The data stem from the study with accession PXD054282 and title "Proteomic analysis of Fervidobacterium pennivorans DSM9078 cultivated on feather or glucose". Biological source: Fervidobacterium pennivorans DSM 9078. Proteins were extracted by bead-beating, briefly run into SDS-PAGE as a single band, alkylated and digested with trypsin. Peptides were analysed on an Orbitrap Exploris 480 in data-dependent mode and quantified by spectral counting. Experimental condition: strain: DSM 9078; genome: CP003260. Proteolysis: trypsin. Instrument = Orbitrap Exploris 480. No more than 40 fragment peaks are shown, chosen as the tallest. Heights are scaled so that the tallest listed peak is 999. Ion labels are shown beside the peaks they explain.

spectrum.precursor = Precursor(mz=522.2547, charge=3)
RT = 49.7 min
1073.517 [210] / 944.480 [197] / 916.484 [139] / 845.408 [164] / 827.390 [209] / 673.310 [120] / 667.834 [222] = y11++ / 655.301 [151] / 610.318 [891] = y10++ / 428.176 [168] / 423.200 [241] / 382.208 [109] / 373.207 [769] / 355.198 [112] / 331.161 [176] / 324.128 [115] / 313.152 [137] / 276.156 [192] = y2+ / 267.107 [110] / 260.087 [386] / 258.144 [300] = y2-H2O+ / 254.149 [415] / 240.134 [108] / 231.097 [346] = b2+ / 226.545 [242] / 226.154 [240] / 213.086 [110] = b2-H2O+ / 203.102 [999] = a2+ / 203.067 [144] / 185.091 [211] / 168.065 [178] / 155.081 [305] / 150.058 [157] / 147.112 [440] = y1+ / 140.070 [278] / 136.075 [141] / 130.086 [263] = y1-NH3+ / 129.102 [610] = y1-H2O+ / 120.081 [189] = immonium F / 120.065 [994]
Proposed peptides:
  TEDPFDREISVEK [90%]
Modifications: none
Molecular formula: C67H105N17O26
Mass error: +0.4 ppm
Matched intensity: 40%
Bond coverage: 4 of 12
Protein: Metal-dependent carboxypeptidase (Ferpe_0864, H9UBT5)
Residues: 184-196
Taxon: Fervidobacterium pennivorans
Order not fixed by the main ion series: T1-E2, P4-V11